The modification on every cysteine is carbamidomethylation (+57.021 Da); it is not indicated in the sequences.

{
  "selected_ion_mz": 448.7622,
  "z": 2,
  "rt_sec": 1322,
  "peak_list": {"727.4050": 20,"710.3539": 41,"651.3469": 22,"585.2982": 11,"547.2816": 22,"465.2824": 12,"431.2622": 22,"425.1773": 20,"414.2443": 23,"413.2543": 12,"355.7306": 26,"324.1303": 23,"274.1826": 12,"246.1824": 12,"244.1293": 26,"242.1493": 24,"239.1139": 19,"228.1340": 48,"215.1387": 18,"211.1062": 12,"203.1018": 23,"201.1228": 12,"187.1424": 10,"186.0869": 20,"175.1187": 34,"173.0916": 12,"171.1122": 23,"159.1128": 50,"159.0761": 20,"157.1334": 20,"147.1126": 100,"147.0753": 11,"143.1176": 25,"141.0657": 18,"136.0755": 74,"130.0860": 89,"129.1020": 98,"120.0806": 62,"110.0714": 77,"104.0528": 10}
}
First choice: GEHTLLVK (0.99)
Share of listed intensity explained: 41% | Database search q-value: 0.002 | Organism: Riptortus pedestris | Order taken from the database: G1-E2
Fragment matches:
- 110.0714: imm H
- 129.1020: y1-18
- 130.0860: y1-17
- 147.1126: y1
- 159.0761: a2
- 246.1824: y2
- 324.1303: b3
- 355.7306: y6(2+)
- 425.1773: b4
- 465.2824: int. HTLL
- 651.3469: b6

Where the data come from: For digestion, trypsin was used. Instrument: Q Exactive.